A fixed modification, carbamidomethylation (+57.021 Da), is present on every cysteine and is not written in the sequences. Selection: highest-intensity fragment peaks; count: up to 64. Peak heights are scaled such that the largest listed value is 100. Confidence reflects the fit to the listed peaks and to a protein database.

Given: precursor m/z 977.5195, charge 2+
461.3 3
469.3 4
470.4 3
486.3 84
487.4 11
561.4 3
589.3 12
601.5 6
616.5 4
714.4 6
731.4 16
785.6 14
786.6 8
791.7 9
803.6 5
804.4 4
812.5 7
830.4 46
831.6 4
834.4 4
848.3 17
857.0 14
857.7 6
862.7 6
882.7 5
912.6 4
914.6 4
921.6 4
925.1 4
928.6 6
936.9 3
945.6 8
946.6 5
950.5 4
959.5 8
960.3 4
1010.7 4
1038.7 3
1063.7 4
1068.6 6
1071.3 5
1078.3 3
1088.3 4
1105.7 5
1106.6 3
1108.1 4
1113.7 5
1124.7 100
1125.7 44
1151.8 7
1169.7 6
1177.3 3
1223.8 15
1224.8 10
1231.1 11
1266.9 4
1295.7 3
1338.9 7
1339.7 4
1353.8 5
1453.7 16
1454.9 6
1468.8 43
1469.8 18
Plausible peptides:
* IQMKDDVPLEALDPLTR, 0.99
PTMs: none
Molecular formula: C85H144N22O28S
Monoisotopic mass: 1953.0241 Da
Precursor mass error: +0.2 ppm
Matched intensity: 74%
Bonds covered: 10 of 16
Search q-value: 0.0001
Neutral mass: 1953.024 Da
Residues the ladder does not order: I1-Q2, P8-L9, A11-L12, P14-R17
Ions assigned: y4 486.3, y5 601.5, y7 785.6, y8 914.6, y10 1124.7, y11 1223.8, y12 1338.9, y13 1453.7, y14^2 791.7, y15^2 857.0, b5 616.5, b6 731.4, b7 830.4, b10 1169.7, b12 1353.8, b13 1468.8, y4-NH3 469.3, y9-NH3 1010.7, y15-H2O^2 848.3, b7-H2O 812.5, y4+i 487.4, y7+i 786.6, b7+i 831.6, y10+i 1125.7, y11+i 1224.8, y12+i 1339.7, b13+i 1469.8

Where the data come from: Taxon: Trypanosoma brucei brucei TREU927. Sample conditions: strain: TREU927; material: affinity-purified mitoribosomal small subunit assembly intermediate. The protein sample was treated with trypsin for digestion. Run on LTQ Orbitrap Elite. Fragment masses are of low resolution, good to about 0.5 m/z.